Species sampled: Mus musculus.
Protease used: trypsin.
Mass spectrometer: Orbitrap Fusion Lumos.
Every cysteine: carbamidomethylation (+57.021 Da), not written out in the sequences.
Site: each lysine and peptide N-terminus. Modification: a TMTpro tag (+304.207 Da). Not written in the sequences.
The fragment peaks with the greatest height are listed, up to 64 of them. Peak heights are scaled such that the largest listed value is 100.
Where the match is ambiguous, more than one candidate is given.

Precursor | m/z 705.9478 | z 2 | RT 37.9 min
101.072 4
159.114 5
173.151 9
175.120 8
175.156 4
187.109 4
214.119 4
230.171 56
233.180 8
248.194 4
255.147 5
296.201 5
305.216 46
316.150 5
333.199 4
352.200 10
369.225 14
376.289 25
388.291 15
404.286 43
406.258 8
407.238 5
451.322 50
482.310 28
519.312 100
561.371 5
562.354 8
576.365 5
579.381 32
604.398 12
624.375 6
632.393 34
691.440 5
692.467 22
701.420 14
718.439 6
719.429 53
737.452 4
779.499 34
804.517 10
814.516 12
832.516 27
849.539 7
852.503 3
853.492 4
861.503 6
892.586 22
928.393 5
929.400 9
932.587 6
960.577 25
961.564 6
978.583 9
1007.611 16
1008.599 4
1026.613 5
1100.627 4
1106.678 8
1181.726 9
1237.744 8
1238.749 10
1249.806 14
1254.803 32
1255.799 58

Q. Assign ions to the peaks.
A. 451.32 -> y1 | 579.38 -> y2 | 692.47 -> y3 | 779.50 -> y4 | 892.59 -> y5 | 1007.61 -> y6 | 404.29 -> b1 | 519.31 -> b2 | 632.39 -> b3 | 719.43 -> b4 | 832.52 -> b5 | 960.58 -> b6 | 561.37 -> y2-H2O | 562.35 -> y2-NH3 | 701.42 -> b4-H2O | 376.29 -> a1 | 604.40 -> a3 | 804.52 -> a5 | 316.15 -> internal DIS | 101.07 -> immonium Q | 305.22 -> whole tag

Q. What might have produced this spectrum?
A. VDISLQK [0.99]

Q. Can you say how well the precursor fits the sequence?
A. The calculated m/z is 705.9442, so the error is +5.1 ppm.

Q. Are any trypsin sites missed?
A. None were missed.

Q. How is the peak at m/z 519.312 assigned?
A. The ion observed at m/z 519.312 is b2. It represents the first 2 residues (VD), charge 1+.